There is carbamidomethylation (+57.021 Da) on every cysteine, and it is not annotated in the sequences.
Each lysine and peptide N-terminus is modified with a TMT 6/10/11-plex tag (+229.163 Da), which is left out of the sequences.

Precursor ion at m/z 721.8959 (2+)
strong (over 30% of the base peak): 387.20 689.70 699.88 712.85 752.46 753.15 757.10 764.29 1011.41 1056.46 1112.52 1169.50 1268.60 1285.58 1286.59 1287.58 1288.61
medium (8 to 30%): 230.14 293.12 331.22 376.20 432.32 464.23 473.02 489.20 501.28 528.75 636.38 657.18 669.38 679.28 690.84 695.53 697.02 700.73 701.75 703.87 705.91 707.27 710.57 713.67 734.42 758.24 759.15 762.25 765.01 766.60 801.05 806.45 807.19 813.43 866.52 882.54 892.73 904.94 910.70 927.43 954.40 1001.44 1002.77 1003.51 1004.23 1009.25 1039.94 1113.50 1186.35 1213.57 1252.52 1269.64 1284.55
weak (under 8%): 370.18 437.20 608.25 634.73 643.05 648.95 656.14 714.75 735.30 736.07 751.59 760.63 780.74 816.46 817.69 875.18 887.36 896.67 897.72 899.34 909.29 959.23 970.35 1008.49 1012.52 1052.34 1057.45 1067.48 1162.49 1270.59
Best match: TTGFQYELVR
How sure: 99%
Could also be: n/a
Calculated mass: 1441.7768 Da
Precursor mass error: +0.3 ppm
Cleavages seen: 9 of 9
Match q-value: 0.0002
Protein match: Meteorin-like protein (METRNL, Q641Q3)
Species: Homo sapiens
Precursor neutral mass: 1441.777 Da
Residues the ladder does not order: none
Fragment matches: b7 at 1056.46 | b5 at 764.29 | y9 at 1112.52 | b8 at 1169.50 | prec-18^2 at 712.85 | b9 at 1268.60 | y8 at 1011.41 | y3 at 387.20 | b6 at 927.43 | y5 at 679.28 | b4 at 636.38 | b2 at 432.32 | b1 at 331.22 | y7 at 954.40 | b3 at 489.20 | b9+i at 1269.64 | y9+i at 1113.50 | a4 at 608.25 | y3-17 at 370.18 | b7+i at 1057.45 | y8+i at 1012.52 | a6 at 899.34

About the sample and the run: The sample is from Homo sapiens. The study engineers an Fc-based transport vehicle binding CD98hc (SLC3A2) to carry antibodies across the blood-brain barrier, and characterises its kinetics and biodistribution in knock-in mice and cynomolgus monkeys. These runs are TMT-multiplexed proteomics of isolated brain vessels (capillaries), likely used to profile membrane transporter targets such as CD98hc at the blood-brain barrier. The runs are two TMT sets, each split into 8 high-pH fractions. The protease used was trypsin. Note that the data were acquired on Orbitrap Fusion with CID fragmentation. Fragment m/z values are accurate only to about 0.5.